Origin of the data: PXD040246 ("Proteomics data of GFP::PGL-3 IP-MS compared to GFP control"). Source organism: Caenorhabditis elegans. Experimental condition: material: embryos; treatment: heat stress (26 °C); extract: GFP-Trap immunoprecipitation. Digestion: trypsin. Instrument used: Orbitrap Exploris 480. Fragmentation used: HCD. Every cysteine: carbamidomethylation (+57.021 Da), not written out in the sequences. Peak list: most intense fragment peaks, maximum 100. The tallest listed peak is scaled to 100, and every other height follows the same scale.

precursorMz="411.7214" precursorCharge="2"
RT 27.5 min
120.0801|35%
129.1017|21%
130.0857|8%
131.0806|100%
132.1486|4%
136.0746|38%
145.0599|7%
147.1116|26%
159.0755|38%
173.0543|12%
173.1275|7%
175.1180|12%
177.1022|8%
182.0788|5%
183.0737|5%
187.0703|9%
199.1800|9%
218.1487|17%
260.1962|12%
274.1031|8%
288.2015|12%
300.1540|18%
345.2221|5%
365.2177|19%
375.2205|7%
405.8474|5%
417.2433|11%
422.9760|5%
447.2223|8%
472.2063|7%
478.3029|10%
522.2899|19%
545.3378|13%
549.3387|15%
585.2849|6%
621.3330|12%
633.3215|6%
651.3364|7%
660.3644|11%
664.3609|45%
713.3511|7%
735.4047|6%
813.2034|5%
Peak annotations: 147.1116 -> y1 +K; 218.1487 -> y2 +A; 365.2177 -> y3 +F; 478.3029 -> y4 +L; 549.3387 -> y5 +A; 664.3609 -> y6 +D; 735.4047 -> y7 +A; 159.0755 -> b2 +SA; 274.1031 -> b3 +D; 129.1017 -> y1-H2O; 130.0857 -> y1-NH3; 131.0806 -> a2; 187.0703 -> internal AD; 300.1540 -> internal DAL; 447.2223 -> internal DALF; 120.0801 -> imm(F)
Assignment: SADALFAK
How sure: 99%
Modifications: none | Bond coverage: 7 of 7 | Observed mass: 821.428 Da | Residues whose order the peaks leave open: none